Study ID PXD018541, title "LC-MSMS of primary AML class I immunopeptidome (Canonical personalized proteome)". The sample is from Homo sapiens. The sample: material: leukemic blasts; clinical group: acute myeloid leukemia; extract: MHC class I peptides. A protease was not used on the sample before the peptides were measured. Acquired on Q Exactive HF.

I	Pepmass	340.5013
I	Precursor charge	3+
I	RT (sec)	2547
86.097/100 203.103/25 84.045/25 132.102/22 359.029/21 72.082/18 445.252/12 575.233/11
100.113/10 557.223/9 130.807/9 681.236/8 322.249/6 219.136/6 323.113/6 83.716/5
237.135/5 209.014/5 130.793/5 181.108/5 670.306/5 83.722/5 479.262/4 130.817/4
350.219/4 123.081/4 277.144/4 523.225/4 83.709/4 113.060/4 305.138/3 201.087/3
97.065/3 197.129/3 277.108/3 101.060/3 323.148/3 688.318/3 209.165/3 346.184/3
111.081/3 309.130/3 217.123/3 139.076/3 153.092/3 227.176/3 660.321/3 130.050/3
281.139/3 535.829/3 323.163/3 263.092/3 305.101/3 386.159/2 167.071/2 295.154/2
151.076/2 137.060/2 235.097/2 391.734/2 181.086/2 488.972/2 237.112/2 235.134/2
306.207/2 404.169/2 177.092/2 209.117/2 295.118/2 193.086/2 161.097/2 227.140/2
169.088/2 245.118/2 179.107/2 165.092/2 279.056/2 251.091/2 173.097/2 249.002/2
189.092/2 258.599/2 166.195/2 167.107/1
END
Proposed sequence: EHHNGIAEL
Estimated confidence: 90%
Molecular formula: C43H66N14O15 | Precursor error: -1.1 ppm | Bonds covered: 4 of 8 | Residues whose order the peaks leave open: E1-H3, N4-G5, A7-E8
Ion assignments:
imm. E-H2O: 84.045
imm. L/I: 86.097
y1+: 132.102
b4-NH3++: 251.091
internal-HNG: 309.130
b3-H2O+: 386.159
b3+: 404.169
b5-H2O+: 557.223
b5+: 575.233
a6+: 660.321
b6-H2O+: 670.306
b6+: 688.318